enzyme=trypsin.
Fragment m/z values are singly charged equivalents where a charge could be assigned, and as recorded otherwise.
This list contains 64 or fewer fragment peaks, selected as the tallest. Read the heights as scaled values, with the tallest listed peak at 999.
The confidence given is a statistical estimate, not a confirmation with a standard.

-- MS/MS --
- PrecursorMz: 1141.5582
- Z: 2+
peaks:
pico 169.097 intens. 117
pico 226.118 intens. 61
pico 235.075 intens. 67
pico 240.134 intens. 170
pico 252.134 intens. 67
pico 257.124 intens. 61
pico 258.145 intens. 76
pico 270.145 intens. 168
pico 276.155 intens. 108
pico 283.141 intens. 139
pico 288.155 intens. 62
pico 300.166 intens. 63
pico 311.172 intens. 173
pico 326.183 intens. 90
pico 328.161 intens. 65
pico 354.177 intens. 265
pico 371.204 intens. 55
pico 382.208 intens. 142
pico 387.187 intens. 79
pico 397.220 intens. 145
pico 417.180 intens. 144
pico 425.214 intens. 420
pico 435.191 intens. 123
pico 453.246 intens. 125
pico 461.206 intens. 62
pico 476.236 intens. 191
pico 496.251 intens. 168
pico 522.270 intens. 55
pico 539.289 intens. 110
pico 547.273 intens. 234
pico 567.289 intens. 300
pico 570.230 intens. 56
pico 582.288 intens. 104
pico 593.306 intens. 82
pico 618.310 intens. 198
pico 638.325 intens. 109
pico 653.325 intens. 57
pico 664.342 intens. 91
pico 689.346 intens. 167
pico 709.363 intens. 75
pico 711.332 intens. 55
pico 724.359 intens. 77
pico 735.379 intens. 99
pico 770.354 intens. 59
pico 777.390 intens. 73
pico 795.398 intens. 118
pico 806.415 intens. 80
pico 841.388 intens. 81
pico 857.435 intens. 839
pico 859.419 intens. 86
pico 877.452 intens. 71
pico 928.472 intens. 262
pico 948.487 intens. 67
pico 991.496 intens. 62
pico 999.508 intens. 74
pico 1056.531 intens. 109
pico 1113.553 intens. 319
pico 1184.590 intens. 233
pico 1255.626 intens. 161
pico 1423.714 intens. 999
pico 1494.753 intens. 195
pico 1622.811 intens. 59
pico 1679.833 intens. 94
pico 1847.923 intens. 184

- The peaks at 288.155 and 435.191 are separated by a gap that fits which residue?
  The gap amounts to 147.036; the matching residue is methionine (M) with oxidation at residue mass 147.035.

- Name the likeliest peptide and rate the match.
  1. LSSM(ox)PAGGAAPAAAGGAAPAAAAAEEK [99%]

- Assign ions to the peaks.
  169.097 = internal PA; 226.118 = internal PAG; 235.075 = internal SM(ox); 240.134 = internal AAP; 257.124 = internal AGGA; 258.145 = y2-H2O+; 270.145 = b3-H2O+; 276.155 = y2+; 283.141 = internal PAGG; 288.155 = b3+; 311.172 = internal AAPA; 354.177 = internal PAGGA; 382.208 = internal PAAAA; 387.187 = y3-H2O+; 417.180 = b4-H2O+; 425.214 = internal PAGGAA; 435.191 = b4+; 453.246 = internal PAAAAA; 476.236 = y4+; 547.273 = y5+; 618.310 = y6+; 653.325 = b8-CH4SO+; 689.346 = y7+; 724.359 = b9-CH4SO+; 770.354 = b9-H2O+; 795.398 = b10-CH4SO+; 841.388 = b10-H2O+; 857.435 = y9+; 928.472 = y10+; 999.508 = y11+; 1056.531 = y12+; 1113.553 = y13+; 1184.590 = y14+; 1255.626 = y15+; 1423.714 = y17+; 1494.753 = y18+; 1622.811 = y20+; 1679.833 = y21+; 1847.923 = y23+

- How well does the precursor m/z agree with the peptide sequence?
  +0.4 ppm, based on a calculated m/z of 1141.5577.